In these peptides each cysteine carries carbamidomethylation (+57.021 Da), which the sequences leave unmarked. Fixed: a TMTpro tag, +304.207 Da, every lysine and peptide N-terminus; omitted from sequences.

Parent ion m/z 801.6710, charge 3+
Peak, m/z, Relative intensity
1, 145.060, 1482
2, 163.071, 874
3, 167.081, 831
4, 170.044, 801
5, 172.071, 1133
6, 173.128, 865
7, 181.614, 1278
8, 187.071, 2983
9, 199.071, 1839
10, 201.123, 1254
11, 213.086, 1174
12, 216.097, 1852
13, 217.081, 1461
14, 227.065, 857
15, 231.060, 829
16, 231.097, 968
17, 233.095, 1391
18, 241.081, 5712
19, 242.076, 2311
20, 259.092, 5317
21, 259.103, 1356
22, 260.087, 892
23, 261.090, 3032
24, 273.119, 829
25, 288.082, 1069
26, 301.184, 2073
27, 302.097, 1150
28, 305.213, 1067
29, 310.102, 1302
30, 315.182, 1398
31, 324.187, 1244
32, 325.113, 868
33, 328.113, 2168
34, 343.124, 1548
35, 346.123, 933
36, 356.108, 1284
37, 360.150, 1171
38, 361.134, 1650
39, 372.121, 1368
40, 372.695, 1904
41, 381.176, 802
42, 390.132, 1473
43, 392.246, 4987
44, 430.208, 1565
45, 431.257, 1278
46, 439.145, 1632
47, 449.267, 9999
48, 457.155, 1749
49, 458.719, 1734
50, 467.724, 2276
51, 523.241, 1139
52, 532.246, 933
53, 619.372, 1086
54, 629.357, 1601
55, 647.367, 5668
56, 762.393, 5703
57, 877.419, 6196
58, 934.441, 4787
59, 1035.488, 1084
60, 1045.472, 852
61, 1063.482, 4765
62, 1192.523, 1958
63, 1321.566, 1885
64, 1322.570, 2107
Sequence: SGPTDDGEEEMEEDTVTNGS - 0.99
Molecular formula: C88[13C]7H148N22[15N]2O46S; Mass error: +1.5 ppm; Bonds covered: 10 of 19; Taxon: Homo sapiens
Interpreted peaks:
145.060 → y2-H2O
163.071 → y2
172.071 → internal NG
173.128 → internal TV-CO
187.071 → internal GE
199.071 → internal TD-H2O
201.123 → internal TV
216.097 → internal TN
217.081 → internal TD
231.060 → internal DD
231.097 → internal EE-CO
233.095 → internal EM-CO
241.081 → internal EE-H2O
259.092 → internal EE
259.103 → y3-H2O
260.087 → y3-NH3
261.090 → internal EM
273.119 → internal TNG
288.082 → internal DDG
302.097 → internal DGE
305.213 → whole tag
328.113 → internal EDT-H2O
346.123 → internal EDT
360.150 → y4-H2O
361.134 → y4-NH3
372.121 → internal EEM-H2O
390.132 → internal EEM
392.246 → b1
431.257 → b2-H2O
449.267 → b2
619.372 → a4
629.357 → b4-H2O
647.367 → b4
762.393 → b5
877.419 → b6
934.441 → b7
1035.488 → a8
1045.472 → b8-H2O
1063.482 → b8
1192.523 → b9
1321.566 → b10
1322.570 → b10 13C

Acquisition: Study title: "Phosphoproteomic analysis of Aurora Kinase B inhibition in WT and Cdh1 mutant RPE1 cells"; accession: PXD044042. The origin of the sample is Homo sapiens. Sample details: strain: RPE1; material: cells; tmt mix: wild type and Cdh1 mutant, barasertib and untreated. The proteins were cleaved with trypsin. These are HCD spectra acquired on Orbitrap Eclipse.